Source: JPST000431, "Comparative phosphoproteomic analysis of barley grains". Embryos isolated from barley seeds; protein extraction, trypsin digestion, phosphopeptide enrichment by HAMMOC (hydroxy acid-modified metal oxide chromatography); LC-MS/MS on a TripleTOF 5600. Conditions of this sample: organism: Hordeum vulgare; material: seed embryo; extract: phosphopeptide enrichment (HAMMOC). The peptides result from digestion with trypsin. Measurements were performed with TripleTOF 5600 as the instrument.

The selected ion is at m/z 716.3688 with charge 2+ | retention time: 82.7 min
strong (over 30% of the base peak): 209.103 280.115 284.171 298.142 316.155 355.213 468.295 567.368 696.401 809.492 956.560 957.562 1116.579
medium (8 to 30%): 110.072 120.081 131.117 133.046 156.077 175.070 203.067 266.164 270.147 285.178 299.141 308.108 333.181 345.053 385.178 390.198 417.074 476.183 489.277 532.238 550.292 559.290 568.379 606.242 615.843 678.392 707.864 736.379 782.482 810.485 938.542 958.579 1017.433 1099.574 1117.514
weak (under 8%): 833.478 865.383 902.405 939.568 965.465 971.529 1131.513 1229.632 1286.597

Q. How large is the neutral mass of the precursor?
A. Taking the proton mass 1.00728 off the m/z and then multiplying by 2 gives 1430.723 Da.

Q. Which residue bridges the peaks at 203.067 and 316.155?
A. Taking the difference yields 113.088, in agreement with leucine or isoleucine (L/I), residue mass 113.084.

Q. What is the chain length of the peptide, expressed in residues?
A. A total of 12 residues.

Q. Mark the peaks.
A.
y2 +HK 284.171
y3 +A 355.213
y4 +I 468.295
y5 +V 567.368
y6 +E 696.401
y7 +I 809.492
y8 +F 956.560
y9 +C[Carbamidomethyl] 1116.579
b2 +DS 203.067
b3 +L 316.155
b4 +C[Carbamidomethyl] 476.183
b7 +FIE 865.383
y2-18 266.164
y6-18 678.392
y8-18 938.542
y9-17 1099.574
y9-17^2 550.292
b3-18 298.142
a2 175.070
precursor-17^2 707.864
int AH 209.103
int C[Carbamidomethyl]F-28 280.115
int C[Carbamidomethyl]F 308.108
int FIEV 489.277
H immonium 110.072
F immonium 120.081

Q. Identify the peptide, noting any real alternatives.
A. DSLC[Carbamidomethyl]FIEVIAHK, 0.99

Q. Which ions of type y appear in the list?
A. y2, y3, y4, y5, y6, y7, y8 and y9.

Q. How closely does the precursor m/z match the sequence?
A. The m/z should be 716.3687 in theory, so the error is +0.2 ppm.